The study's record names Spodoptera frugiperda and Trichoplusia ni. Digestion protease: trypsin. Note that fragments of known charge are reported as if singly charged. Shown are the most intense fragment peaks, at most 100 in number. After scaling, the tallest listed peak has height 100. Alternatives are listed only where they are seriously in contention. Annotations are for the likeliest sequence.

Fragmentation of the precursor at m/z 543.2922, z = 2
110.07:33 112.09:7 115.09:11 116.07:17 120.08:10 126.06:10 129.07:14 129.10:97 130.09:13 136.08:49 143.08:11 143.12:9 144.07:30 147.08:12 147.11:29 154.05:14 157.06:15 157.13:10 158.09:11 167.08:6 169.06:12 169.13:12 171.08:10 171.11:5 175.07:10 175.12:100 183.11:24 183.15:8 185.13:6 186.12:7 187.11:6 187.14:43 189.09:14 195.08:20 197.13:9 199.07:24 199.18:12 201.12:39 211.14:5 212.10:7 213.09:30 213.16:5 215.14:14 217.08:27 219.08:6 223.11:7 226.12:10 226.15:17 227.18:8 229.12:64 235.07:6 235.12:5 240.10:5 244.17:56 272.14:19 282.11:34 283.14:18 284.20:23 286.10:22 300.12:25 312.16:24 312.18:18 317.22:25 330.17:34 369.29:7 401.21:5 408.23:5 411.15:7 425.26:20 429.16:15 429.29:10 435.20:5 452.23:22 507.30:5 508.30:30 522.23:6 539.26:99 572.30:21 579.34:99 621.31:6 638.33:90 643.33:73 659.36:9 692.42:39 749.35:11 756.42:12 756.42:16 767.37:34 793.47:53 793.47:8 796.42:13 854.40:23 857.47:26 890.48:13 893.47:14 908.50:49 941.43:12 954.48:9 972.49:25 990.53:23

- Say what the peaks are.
  175.12 -> y1 +R, 312.18 -> y2 +H, 425.26 -> y3 +I, 572.30 -> y4 +M[+15.9949], 643.33 -> y5 +A, 756.42 -> y6 +L, 857.47 -> y7 +T, 972.49 -> y8 +D, 229.12 -> b2 +ID, 330.17 -> b3 +T, 158.09 -> y1-NH3, 408.23 -> y3-NH3, 508.30 -> y4-CH4SO, 579.34 -> y5-CH4SO, 692.42 -> y6-CH4SO, 793.47 -> y7-CH4SO, 908.50 -> y8-CH4SO, 954.48 -> y8-H2O, 312.16 -> b3-H2O, 201.12 -> a2, 401.21 -> internal DTLA, 110.07 -> imm. H, 112.09 -> imm. R-NH3

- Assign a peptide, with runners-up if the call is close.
  IDTLAM[+15.9949]IHR (firm)